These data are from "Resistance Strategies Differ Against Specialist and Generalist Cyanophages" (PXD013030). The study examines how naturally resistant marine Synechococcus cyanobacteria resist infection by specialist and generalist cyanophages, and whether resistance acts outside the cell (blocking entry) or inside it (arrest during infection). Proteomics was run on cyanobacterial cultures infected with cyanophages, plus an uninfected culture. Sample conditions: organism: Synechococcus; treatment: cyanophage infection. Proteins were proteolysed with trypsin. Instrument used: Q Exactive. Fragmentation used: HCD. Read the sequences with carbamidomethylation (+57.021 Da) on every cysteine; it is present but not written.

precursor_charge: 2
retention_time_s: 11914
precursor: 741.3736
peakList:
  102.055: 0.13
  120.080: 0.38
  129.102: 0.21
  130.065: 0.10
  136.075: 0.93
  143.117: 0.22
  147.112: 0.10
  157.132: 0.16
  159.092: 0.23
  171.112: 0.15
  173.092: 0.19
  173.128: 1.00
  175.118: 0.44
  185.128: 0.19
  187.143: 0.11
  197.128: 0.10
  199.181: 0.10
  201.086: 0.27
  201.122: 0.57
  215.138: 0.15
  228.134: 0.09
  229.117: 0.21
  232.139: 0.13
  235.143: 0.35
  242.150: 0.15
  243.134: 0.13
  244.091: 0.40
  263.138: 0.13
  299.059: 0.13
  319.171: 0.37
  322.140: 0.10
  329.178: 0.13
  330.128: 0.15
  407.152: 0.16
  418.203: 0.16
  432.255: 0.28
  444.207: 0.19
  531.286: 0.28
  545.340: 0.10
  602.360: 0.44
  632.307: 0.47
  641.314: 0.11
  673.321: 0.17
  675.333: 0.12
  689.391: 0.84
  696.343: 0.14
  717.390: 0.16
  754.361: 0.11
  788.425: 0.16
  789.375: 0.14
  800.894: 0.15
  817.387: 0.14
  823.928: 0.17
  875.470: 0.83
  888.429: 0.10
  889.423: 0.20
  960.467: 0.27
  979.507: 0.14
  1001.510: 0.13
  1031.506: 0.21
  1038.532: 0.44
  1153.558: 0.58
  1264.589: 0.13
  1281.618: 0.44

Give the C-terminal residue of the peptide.
Residue: arginine (R).

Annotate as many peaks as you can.
Imm-Y at 136.075, GL-CO internal at 143.117, Imm-W at 159.092, GL internal at 171.112, a2 at 173.128, y1 at 175.118, b2 at 201.122, VQ internal at 228.134, y2 at 232.139, QD internal at 244.091, y3 at 319.171, b3 at 329.178, QDY internal at 407.152, y4 at 432.255, b4 at 444.207, y5 at 545.340, y6 at 602.360, y11-H2O++ at 632.307, y11++ at 641.314, y7 at 689.391, y8 at 875.470, y9 at 1038.532, y10 at 1153.558, y11-NH3 at 1264.589, y11 at 1281.618

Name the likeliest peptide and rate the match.
TVQDYWSGLISGR
Estimated confidence: 99%

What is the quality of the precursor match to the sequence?
The calculated m/z comes out at 741.3728, for an error of +1.1 ppm.

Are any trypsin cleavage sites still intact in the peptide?
Missed sites: 0.